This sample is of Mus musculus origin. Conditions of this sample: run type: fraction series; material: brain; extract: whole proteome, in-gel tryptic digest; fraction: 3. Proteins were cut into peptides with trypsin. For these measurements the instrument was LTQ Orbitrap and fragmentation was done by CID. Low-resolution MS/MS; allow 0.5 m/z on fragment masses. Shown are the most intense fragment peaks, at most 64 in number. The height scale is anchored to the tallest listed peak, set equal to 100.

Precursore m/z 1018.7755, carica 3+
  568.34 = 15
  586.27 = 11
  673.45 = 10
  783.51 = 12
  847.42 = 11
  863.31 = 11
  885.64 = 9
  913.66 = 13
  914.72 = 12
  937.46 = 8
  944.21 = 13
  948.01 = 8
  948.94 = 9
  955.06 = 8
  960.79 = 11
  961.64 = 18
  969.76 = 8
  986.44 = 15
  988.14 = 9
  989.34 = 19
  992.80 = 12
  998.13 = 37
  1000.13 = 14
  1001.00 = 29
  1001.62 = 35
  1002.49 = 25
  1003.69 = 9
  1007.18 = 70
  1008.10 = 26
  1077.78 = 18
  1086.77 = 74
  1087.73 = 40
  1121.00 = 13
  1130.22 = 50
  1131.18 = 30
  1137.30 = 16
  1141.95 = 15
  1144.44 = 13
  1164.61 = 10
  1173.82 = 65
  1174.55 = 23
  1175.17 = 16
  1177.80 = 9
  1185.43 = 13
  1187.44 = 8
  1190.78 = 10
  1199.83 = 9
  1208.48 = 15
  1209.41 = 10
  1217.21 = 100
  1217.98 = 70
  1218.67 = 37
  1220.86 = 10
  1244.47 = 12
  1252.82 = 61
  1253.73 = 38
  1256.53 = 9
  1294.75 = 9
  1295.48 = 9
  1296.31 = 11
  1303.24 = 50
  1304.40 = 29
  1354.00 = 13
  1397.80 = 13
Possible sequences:
- SSSSTTASSSPSTVVHSAHSEAADSTEM[Oxidation]GDK (fairly confident)
Formula: C119H192N36O56S
Calculated monoisotopic mass: 3053.3004 Da
Error: +1.4 ppm
Intensity explained: 31%
Backbone bonds with an ion: 9 of 30
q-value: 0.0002
Protein: MAP kinase-activating death domain protein (Madd, Q80U28)
Protein positions: 699-729
Species: Mus musculus
Observed mass: 3053.305 Da
Fragment ions: 783.51 y7, 944.21 y18++, 1086.77 y21++, 1130.22 y22++, 1173.82 y23++, 1217.21 y24++, 1252.82 y25++, 1256.53 y12, 1303.24 y26++